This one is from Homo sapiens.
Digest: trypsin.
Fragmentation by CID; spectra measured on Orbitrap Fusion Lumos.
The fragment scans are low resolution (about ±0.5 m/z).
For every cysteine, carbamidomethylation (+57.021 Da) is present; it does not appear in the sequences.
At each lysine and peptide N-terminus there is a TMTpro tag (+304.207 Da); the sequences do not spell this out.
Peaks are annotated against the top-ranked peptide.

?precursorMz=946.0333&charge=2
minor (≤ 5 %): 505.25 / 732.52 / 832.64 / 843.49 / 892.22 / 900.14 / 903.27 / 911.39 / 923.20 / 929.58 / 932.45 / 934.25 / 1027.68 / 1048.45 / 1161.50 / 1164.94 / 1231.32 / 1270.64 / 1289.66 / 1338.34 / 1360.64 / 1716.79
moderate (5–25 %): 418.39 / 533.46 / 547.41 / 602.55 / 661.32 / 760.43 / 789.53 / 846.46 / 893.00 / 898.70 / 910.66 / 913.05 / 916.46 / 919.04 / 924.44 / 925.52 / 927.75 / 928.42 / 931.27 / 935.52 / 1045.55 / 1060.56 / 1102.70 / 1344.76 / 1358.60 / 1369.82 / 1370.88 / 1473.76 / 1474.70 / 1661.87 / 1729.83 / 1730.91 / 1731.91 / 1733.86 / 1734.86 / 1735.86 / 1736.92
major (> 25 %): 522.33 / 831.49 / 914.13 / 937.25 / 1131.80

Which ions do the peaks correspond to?
| m/z | ion |
|---|---|
| 522.33 | y4 |
| 789.53 | y7 +PAV |
| 846.46 | y8 +G |
| 1060.56 | y10 +IT |
| 1131.80 | y11 +A |
| 1344.76 | y13 +NV |
| 1473.76 | y14 +E |
| 418.39 | b1 +L |
| 547.41 | b2 +E |
| 661.32 | b3 +N |
| 760.43 | b4 +V |
| 831.49 | b5 +A |
| 1045.55 | b7 +IT |
| 1102.70 | b8 +G |
| 1270.64 | b10 +PA |
| 1369.82 | b11 +V |
| 505.25 | y4-17 |
| 1027.68 | b7-18 |
| 732.52 | a4 |
| 937.25 | precursor-18(2+) |
| 832.64 | b5 13C |
| 1370.88 | b11 13C |
| 1474.70 | y14 13C |

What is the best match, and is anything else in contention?
LENVAITGPAVPYSR
Reliability: almost certain

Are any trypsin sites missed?
No, none.

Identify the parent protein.
E3 ubiquitin-protein ligase NEDD4 (NEDD4, P46934), residues 925 to 939.

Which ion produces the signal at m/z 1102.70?
Identity of m/z 1102.70: b8 - the first 8 residues (LENVAITG), charge 1+.

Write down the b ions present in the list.
b1, b2, b3, b4, b5, b7, b8, b10 and b11.